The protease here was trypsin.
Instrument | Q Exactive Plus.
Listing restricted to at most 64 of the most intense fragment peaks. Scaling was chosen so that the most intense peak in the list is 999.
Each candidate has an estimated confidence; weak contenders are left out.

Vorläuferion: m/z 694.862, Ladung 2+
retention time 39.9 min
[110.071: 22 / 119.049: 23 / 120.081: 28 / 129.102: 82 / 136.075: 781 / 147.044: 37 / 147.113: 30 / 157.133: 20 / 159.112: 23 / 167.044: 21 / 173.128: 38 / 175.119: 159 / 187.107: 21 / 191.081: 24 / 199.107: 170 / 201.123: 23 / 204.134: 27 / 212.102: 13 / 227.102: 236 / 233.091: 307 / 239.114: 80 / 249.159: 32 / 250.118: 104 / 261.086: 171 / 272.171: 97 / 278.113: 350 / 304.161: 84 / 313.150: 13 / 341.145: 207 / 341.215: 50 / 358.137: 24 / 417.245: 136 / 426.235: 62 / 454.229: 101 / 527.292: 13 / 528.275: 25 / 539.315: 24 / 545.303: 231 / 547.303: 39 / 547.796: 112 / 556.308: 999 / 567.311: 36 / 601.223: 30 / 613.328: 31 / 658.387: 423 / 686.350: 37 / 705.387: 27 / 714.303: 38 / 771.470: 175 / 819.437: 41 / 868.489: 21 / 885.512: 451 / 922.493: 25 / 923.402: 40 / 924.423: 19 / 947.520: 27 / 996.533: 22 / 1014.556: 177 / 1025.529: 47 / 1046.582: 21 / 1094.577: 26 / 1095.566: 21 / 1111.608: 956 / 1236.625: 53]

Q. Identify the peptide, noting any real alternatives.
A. YNPENLLQLER
P(correct): 0.99

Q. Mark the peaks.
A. 175.119 (y1 +R), 304.161 (y2 +E), 417.245 (y3 +L), 545.303 (y4 +Q), 658.387 (y5 +L), 771.470 (y6 +L), 885.512 (y7 +N), 1014.556 (y8 +E), 1111.608 (y9 +P), 556.308 (y9^2), 613.328 (y10^2 +N), 278.113 (b2 +YN), 527.292 (y4-18), 528.275 (y4-17), 868.489 (y7-17), 1094.577 (y9-17), 547.303 (y9-18^2), 547.796 (y9-17^2), 261.086 (b2-17), 358.137 (b3-17), 601.223 (b5-17), 714.303 (b6-17), 250.118 (a2), 686.350 (p-17^2), 199.107 (PE-28 internal), 212.102 (NP internal), 227.102 (PE internal), 341.145 (NPE internal), 341.215 (NLL internal), 454.229 (PENL internal), 567.311 (PENLL internal), 136.075 (imm. Y)

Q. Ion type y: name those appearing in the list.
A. y1, y2, y3, y4, y5, y6, y7, y8, y9 and y10.